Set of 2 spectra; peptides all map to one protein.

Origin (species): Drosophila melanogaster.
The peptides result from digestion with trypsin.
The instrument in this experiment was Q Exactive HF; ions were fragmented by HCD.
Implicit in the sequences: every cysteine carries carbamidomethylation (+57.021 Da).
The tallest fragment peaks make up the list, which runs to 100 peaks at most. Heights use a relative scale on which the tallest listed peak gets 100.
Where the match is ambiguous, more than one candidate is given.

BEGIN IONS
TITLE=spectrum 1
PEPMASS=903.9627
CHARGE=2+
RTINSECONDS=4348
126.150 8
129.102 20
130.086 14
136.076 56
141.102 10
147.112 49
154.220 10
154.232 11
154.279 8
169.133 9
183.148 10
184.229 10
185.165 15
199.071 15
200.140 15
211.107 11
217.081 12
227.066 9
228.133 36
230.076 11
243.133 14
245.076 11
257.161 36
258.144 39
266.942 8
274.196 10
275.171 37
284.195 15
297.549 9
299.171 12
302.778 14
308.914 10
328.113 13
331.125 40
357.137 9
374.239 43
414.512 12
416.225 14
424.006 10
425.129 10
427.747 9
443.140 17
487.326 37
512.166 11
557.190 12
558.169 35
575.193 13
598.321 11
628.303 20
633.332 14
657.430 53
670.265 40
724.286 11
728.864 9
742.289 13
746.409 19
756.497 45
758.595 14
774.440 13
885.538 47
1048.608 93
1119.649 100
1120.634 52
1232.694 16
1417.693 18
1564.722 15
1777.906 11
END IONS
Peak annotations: {"147.11": "y1 +K", "275.17": "y2 +Q", "374.24": "y3 +V", "487.33": "y4 +L", "657.43": "y6 +GL", "756.50": "y7 +V", "885.54": "y8 +E", "1048.61": "y9 +Y", "245.08": "b2 +ED", "575.19": "b5 +TDN", "129.10": "y1-H2O", "130.09": "y1-NH3", "257.16": "y2-H2O", "258.14": "y2-NH3", "227.07": "b2-H2O", "328.11": "b3-H2O", "443.14": "b4-H2O", "558.17": "b5-NH3", "670.27": "b6-H2O", "742.29": "b7-NH3", "217.08": "a2", "200.14": "NL-CO internal", "228.13": "NL internal", "230.08": "DN internal", "284.20": "GLL internal", "299.17": "NLA internal", "331.13": "TDN internal", "136.08": "Y immonium"}
Hits:
  EDTDNLAYEVGLLVQK (firm)

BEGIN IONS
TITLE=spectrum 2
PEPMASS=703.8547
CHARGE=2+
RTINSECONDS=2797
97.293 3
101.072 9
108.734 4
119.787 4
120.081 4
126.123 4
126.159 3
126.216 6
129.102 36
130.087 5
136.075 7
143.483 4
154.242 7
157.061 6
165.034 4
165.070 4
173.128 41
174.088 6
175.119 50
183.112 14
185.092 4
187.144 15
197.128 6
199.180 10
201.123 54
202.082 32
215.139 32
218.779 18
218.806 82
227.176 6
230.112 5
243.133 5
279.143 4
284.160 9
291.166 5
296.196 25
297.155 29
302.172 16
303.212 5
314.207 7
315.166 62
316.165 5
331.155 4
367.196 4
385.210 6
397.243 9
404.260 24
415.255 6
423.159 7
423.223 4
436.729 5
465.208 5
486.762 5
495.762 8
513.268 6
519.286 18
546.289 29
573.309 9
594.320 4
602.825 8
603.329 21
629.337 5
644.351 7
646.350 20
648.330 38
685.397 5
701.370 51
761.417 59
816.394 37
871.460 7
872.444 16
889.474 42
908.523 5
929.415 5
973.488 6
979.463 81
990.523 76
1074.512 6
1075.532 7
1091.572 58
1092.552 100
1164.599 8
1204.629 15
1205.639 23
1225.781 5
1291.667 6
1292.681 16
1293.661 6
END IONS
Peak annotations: {"175.12": "y1 +R", "573.31": "y6", "644.35": "y7 +A", "701.37": "y8 +G", "816.39": "y9 +D", "979.46": "y10 +Y", "1092.55": "y11 +I", "1205.64": "y12 +I", "1292.68": "y13 +S", "202.08": "b2 +NS", "315.17": "b3 +I", "1074.51": "y11-H2O", "1075.53": "y11-NH3", "594.32": "y12-H2O++", "297.16": "b3-H2O", "174.09": "a2", "136.08": "Y immonium"}
Hits:
  NSIIYDGANGVGAR (firm)
Probable co-eluting peptide: ISLTTQLEDTKR (2+), giving b2 201.12, y2 303.21, b3 314.21, y3 404.26, b4 415.26, y4 519.29, y5 648.33, y6 761.42, y7 889.47, y8 990.52, y9 1091.57

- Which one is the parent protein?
  Phosphoacetylglucosamine mutase (nst, Q9VTZ4).

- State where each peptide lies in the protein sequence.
  NSIIYDGANGVGAR (210-223), EDTDNLAYEVGLLVQK (516-531).

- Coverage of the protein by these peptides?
  Of the 549 residues in the protein, the peptides cover 30, or 5%.